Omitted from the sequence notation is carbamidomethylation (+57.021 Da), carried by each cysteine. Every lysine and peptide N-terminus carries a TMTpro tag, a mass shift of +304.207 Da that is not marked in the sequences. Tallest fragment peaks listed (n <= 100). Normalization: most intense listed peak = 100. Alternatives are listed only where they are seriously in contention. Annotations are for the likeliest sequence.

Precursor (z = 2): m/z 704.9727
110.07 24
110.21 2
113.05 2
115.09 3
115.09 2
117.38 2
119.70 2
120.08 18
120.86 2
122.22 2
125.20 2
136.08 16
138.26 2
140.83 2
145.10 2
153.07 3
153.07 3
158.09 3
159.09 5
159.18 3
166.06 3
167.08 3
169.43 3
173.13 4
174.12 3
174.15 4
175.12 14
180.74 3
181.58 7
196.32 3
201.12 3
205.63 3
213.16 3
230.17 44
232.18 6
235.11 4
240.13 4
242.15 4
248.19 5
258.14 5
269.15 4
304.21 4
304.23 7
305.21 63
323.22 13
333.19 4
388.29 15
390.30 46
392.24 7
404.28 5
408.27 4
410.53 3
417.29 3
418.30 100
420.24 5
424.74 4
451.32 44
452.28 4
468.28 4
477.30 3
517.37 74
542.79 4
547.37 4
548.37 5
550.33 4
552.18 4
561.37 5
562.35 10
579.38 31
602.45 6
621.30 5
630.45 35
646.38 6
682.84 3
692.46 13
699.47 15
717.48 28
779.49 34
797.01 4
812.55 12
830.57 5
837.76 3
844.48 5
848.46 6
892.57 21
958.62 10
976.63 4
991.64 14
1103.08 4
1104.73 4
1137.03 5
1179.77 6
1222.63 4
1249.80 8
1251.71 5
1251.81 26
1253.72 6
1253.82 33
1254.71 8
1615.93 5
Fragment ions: y1 451.32 | y2 579.38 | y3 692.46 | y4 779.49 | y5 892.57 | y6 991.64 | b1 418.30 | b2 517.37 | b3 630.45 | b4 717.48 | b5 830.57 | b6 958.62 | y2-18 561.37 | y2-17 562.35 | b4-18 699.47 | b5-18 812.55 | a1 390.30 | a3 602.45 | int(IS-28) 173.13 | int(IS) 201.12 | int(VI) 213.16 | int(IQ) 242.15 | tag ion 305.21
Best candidate: IVISIQK, probability 0.99
PTMs: only the fixed ones
Chemical formula: C53[13C]14H119N11[15N]4O16
Monoisotopic mass: 1407.9310 Da
Error: -0.1 ppm
Matched intensity: 55%
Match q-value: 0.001
Precursor neutral mass: 1407.931 Da

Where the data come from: Taxonomy: Mus musculus. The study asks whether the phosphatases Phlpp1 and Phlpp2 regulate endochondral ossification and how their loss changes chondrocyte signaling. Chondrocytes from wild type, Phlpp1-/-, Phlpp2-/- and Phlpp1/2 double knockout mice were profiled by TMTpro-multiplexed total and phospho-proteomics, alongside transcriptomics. Sample details: material: chondrocytes; extract: total protein (unenriched); fraction: 11. Proteolysis: trypsin. Run on Orbitrap Fusion Lumos.